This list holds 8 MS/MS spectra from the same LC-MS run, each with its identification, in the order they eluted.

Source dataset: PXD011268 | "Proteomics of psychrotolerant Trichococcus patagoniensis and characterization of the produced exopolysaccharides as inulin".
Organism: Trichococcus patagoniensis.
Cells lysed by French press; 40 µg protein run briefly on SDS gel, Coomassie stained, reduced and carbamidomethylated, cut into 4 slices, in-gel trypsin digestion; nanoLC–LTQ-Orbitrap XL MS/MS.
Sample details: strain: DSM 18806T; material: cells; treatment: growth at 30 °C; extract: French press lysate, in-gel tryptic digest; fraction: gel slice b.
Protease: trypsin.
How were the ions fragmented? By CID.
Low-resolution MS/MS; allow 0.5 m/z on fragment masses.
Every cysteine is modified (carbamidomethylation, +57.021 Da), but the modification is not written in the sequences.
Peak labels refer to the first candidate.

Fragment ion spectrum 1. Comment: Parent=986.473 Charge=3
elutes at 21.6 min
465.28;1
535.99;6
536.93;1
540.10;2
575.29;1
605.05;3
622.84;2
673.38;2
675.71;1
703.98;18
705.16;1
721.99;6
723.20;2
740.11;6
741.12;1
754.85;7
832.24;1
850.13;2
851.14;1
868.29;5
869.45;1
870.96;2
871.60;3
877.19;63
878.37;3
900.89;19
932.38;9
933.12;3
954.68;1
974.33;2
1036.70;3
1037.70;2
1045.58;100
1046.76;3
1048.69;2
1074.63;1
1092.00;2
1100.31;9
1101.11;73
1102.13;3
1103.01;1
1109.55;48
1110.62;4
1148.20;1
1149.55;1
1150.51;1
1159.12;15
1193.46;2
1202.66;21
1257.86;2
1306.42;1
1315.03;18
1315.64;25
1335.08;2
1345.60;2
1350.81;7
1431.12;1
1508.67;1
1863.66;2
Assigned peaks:
y_11	1345.60
y_12^2+ +Y	754.85
y_15^2+ +PEE	932.38
y_17^2+ +PE	1045.58
y_18^2+ +Q	1109.55
y_19^2+ +V	1159.12
y_20^2+ +S	1202.66
y_22^2+ +PQ	1315.03
y_22^3+	877.19
y_23^2+ +A	1350.81
y_23^3+	900.89
b_8	868.29
y_17-H2O^2+	1036.70
b_8 isotope	869.45
Candidates:
1. EQAPQSVQPEPEEYPVKQTENNYPR (fairly confident)
Elemental formula: C128H193N35O46
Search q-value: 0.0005
Source protein: Cell division protein FtsZ (ftsZ, A0A2T5IR51)
Observed mass: 2956.397 Da

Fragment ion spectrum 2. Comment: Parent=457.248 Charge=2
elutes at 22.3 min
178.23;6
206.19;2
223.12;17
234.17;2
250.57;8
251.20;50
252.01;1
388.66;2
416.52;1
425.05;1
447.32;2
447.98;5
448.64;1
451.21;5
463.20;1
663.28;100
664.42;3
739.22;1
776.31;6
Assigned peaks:
y_3 +LYR	451.21
y_5 +PD	663.28
y_6 +L	776.31
b_2 +HL	251.20
b_4 +PD	463.20
a_2	223.12
y_5 isotope	664.42
Candidates:
1. HLPDLYR (confident)
Elemental formula: C42H64N12O11
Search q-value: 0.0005
Source protein: Radical SAM core domain-containing protein (C8U37_1309, A0A2T5I8U1)
Observed mass: 912.481 Da

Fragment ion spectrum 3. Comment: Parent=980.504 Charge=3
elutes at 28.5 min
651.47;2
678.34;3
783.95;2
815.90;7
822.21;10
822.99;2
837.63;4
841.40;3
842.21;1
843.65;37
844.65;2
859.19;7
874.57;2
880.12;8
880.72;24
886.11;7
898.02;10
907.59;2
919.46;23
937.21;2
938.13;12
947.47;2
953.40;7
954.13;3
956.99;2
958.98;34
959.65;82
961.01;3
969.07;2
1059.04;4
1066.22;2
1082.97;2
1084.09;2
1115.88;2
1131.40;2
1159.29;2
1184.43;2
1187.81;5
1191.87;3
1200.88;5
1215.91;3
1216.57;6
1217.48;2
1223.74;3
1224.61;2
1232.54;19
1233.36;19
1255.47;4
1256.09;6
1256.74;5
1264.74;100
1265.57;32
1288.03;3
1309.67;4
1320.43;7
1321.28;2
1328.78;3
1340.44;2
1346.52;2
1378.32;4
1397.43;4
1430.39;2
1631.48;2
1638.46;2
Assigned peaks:
y_6	678.34
y_7 +Y	841.40
y_14^2+	815.90
y_18^2+	1059.04
y_20^2+ +SI	1159.29
y_21^2+ +G	1187.81
y_23^2+ +PG	1264.74
y_23^3+	843.65
y_24^2+ +Q	1328.78
y_25^2+ +V	1378.32
y_25^3+	919.46
b_13	1309.67
b_26^2+	1397.43
y_7 isotope	842.21
Candidates:
1. AIVQPGGSIKDQDSIEM(+15.99)ANKYGITM(+15.99)LK (confident)
Elemental formula: C126H211N33O43S2
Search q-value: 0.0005
Source protein: Bifunctional purine biosynthesis protein PurH (purH, A0A2T5III6)
Observed mass: 2938.490 Da

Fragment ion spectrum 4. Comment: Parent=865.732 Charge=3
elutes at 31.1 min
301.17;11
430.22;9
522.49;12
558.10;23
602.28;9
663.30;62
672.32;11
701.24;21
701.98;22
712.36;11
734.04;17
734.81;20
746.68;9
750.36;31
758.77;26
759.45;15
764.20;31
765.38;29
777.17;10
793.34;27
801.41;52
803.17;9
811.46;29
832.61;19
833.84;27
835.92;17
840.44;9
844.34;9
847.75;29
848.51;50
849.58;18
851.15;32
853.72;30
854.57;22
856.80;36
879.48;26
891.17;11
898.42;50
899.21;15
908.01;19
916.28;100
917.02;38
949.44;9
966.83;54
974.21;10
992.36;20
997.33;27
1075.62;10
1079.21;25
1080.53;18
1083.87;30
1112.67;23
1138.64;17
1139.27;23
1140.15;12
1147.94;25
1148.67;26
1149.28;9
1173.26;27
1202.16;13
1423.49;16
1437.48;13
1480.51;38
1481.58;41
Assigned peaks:
y_5	663.30
y_6 +T	764.20
y_7 +D	879.48
y_8 +L	992.36
y_13	1437.48
y_15^2+ +KN	840.44
y_19^2+	1083.87
y_20^2+ +E	1147.94
y_21^3+ +H	811.46
b_2 +YH	301.17
b_3 +E	430.22
b_5 +NK	672.32
b_6 +E	801.41
b_12^2+	701.24
b_17^2+	966.83
b_14-H2O^2+	793.34
b_21-H2O^2+	1202.16
b_13^2+ or b_20^3+	758.77
y_16^2+ or b_7-H2O	898.42
b_7 or b_16^2+	916.28
Candidates:
1. YHENKEDKNGGEDSLDTPPFFR (confident)
Elemental formula: C113H163N31O40
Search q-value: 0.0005
Source protein: Cell division protein FtsZ (ftsZ, A0A2T5IR51)
Observed mass: 2594.174 Da

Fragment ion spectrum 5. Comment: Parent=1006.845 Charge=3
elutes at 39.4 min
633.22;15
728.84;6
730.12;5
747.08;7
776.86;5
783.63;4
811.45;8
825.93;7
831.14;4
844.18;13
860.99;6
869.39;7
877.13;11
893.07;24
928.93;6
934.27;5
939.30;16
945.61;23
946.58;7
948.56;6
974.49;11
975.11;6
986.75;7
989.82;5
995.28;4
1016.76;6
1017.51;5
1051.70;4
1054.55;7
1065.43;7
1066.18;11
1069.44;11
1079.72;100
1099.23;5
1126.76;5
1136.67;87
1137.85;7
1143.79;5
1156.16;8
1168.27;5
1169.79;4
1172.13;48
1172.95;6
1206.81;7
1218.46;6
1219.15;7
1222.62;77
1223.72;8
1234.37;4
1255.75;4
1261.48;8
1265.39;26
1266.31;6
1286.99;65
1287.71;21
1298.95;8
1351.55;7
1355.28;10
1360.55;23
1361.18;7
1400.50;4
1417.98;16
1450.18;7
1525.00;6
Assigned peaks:
y_9	1069.44
y_11 +PV	1265.39
y_11^2+	633.22
y_14^2+ +RAE	811.45
y_15^2+ +Y	893.07
y_16^2+ +Y	974.49
y_18^2+ +PL	1079.72
y_19^2+ +N	1136.67
y_20^2+ +A	1172.13
y_21^2+ +T	1222.62
y_22^2+ +E	1286.99
y_23^2+ +F	1360.55
y_24^2+ +N	1417.98
y_24^3+	945.61
b_23^2+	1298.95
b_24^2+ +L	1355.28
b_10-NH3	1054.55
y_11 isotope	1266.31
Candidates:
1. IANFETANPLYYRAEPVGCTNTILYK (confident)
Elemental formula: C137H208N34O41S
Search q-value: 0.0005
Source protein: Probable manganese-dependent inorganic pyrophosphatase (ppaC, A0A2T5IKW1)
Observed mass: 3017.513 Da

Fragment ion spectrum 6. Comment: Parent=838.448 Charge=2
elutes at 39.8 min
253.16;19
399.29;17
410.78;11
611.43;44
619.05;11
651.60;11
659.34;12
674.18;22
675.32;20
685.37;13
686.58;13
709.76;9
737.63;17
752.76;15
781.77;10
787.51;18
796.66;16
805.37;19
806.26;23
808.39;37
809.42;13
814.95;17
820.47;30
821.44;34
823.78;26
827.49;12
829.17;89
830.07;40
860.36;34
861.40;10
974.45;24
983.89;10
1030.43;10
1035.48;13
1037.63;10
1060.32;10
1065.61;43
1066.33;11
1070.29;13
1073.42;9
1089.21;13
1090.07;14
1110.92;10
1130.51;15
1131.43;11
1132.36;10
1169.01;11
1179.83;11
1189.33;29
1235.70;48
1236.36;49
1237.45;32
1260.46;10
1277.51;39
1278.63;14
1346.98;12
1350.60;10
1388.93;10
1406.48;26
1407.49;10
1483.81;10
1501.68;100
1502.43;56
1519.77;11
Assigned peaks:
y_5	611.43
y_7 +SE	827.49
y_8 +F	974.45
y_9 +V	1073.42
y_10 +G	1130.51
y_11 +F	1277.51
y_12 +E	1406.48
y_13^2+ +R	781.77
b_9	1065.61
b_13	1501.68
b_2-NH3	253.16
b_6-NH3	685.37
b_13-H2O	1483.81
b_3 or y_3	399.29
precursor-H2O^2+	829.17
y_10 isotope	1131.43
y_11 isotope	1278.63
y_12 isotope	1407.49
Candidates:
1. IREFGVFSELVSHR (confident)
Elemental formula: C76H118N22O21
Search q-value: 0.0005
Source protein: GMP synthase [glutamine-hydrolyzing] (guaA, A0A2T5IMV0)
Observed mass: 1674.881 Da

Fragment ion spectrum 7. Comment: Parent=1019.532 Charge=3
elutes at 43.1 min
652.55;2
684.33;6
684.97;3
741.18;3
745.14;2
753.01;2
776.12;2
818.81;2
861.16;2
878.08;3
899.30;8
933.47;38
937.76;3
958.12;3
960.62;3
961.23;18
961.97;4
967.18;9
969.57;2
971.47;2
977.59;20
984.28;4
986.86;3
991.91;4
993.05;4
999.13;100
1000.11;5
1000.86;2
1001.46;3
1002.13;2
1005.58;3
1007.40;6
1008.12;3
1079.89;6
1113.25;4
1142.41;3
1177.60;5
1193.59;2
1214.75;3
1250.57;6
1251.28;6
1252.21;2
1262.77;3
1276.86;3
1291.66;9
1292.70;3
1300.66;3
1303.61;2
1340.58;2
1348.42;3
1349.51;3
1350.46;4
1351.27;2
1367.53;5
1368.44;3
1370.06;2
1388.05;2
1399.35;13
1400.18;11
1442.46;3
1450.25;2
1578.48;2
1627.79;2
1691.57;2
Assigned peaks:
y_11	1262.77
y_21^2+	1193.59
y_25^2+	1399.35
y_25^3+	933.47
y_26^3+ +T	967.18
b_9	899.30
b_18^2+	971.47
b_22^2+	1214.75
y_26-H2O^3+ or y_26-NH3^3+	961.23
y_23-NH3^2+ or y_23-H2O^2+	1291.66
Candidates:
1. GTTPTVNDIIENPKNISFEELDAAQIAR (fairly confident)
Elemental formula: C132H214N36O47
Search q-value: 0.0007
Source protein: Lipoprotein (C8U37_11719, A0A2T5IF23)
Observed mass: 3055.574 Da

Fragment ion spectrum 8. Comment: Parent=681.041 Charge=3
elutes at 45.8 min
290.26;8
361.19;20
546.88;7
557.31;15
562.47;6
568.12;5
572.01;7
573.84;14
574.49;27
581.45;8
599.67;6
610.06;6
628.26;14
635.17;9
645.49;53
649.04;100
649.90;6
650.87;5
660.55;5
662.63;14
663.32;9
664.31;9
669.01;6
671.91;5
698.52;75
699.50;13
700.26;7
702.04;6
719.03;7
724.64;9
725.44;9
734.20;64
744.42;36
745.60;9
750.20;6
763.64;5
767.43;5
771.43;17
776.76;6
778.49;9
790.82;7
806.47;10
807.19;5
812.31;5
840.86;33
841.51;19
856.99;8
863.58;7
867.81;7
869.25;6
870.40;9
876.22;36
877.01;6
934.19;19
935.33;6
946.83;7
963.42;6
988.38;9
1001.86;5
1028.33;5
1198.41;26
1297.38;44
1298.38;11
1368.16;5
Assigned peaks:
y_2 +DR	290.26
y_3 +A	361.19
y_5 +NV	574.49
y_6 +A	645.49
y_7 +V	744.42
y_16^2+	870.40
b_11	1198.41
b_12^2+ +V	649.04
b_13^2+ +V	698.52
b_14^2+ +A	734.20
b_16^2+ +NV	840.86
b_17^2+ +A	876.22
b_18^2+ +D	934.19
y_5-NH3	557.31
y_6-NH3	628.26
b_14-H2O^2+	725.44
y_7 isotope	745.60
Candidates:
1. TSIIFITHDLGVVANVADR (confident)
Elemental formula: C91H149N25O28
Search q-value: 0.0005
Source protein: Oligopeptide transport system ATP-binding protein (C8U37_10837, A0A2T5IKZ8)
Observed mass: 2040.101 Da